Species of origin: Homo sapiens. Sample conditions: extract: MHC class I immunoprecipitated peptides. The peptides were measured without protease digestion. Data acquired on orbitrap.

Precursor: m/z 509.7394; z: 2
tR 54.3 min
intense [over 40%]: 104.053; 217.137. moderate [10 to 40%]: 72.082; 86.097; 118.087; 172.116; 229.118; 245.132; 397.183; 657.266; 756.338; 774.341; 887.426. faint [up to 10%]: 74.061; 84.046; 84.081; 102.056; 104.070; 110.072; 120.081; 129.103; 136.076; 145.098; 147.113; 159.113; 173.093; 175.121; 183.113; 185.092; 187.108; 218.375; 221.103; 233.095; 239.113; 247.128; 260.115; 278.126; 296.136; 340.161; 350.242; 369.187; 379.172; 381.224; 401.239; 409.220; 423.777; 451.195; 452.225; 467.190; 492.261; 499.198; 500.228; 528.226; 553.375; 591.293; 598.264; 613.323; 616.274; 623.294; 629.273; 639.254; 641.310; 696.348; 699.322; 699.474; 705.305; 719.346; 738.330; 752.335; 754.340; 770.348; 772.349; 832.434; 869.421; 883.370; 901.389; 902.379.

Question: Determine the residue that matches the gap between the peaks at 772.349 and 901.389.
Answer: Subtraction gives 129.040, which matches the residue mass of glutamate (E) (129.043).

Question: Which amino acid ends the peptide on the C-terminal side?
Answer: That is valine (V).

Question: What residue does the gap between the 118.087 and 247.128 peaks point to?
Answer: Gap 129.041: glutamate (E), residue mass 129.043.

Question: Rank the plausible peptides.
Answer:
* MLGTHTMEV: firm, 99%

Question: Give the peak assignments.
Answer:
y1 118.087
y2 247.128
y5 616.274
y7 774.341
y8 887.426
b2 245.132
b6 641.310
b7 772.349
b8 901.389
b8++ 451.195
y2-H2O 229.118
y5-H2O 598.264
y6-H2O 699.322
y7-H2O 756.338
y8-H2O 869.421
b6-H2O 623.294
b7-H2O 754.340
b8-H2O 883.370
a2 217.137
internal TH-H2O 221.103
internal TM 233.095
internal TH 239.113
internal GTH-H2O 278.126
internal GTH 296.136
internal THT 340.161
internal GTHT 397.183
internal LGTH 409.220
internal HTME 499.198
V immonium 72.082
T immonium 74.061
E-H2O immonium 84.046
L/I immonium 86.097
E immonium 102.056
M immonium 104.053
H immonium 110.072

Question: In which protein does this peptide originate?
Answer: Melanocyte protein PMEL (PMEL, P40967), residues 178 to 186.